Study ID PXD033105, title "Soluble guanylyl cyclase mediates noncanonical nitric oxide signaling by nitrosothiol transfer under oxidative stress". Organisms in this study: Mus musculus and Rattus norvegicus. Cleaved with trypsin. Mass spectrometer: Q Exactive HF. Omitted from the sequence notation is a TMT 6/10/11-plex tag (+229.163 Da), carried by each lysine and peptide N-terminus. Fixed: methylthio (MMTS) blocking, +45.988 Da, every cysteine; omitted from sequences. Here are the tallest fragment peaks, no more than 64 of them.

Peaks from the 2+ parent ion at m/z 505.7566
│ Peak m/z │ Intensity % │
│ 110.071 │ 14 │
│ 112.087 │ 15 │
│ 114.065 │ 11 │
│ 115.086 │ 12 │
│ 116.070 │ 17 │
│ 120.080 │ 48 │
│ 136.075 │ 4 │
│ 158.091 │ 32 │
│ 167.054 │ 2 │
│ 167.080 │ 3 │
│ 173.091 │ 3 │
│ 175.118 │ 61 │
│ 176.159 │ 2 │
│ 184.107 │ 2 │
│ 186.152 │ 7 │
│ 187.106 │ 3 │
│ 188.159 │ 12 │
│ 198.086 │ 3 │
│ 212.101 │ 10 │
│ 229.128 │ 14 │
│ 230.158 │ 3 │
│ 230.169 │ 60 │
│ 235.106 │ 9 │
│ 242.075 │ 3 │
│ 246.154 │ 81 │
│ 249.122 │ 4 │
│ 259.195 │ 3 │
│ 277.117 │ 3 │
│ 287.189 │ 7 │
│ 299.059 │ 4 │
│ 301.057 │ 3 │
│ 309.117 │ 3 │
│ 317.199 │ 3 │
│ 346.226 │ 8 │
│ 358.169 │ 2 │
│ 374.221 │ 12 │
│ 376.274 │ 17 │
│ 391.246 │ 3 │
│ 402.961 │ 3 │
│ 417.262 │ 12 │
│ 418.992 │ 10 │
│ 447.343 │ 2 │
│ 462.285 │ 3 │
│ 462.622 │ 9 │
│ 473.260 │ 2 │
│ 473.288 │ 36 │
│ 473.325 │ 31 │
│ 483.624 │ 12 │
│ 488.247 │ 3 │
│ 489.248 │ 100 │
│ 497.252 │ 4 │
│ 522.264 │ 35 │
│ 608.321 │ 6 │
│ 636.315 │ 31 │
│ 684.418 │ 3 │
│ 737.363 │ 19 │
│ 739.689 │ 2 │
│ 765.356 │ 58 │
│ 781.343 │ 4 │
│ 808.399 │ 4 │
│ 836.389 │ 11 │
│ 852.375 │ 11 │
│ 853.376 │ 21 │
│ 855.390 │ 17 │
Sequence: GSDFEAR
Conf.: confident
Formula: C40[13C]4H68N11[15N]O15
Calculated monoisotopic mass: 1009.5032 Da
Precursor error: -4.5 ppm
Backbone bonds with an ion: 6 of 6
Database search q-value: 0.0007
Observed mass: 1009.499 Da
Order taken from the database: none
Fragment assignments:
y1 175.12
y2 246.15
y4 522.26
b1 287.19
b2 374.22
b3 489.25
b4 636.32
b5 765.36
b6 836.39
y1-17 158.09
y2-17 229.13
y3-17 358.17
a1 259.20
a2 346.23
a4 608.32
a5 737.36
a6 808.40
int FE-28 249.12
int FE 277.12
immonium R-17 112.09
immonium F 120.08
whole tag 230.17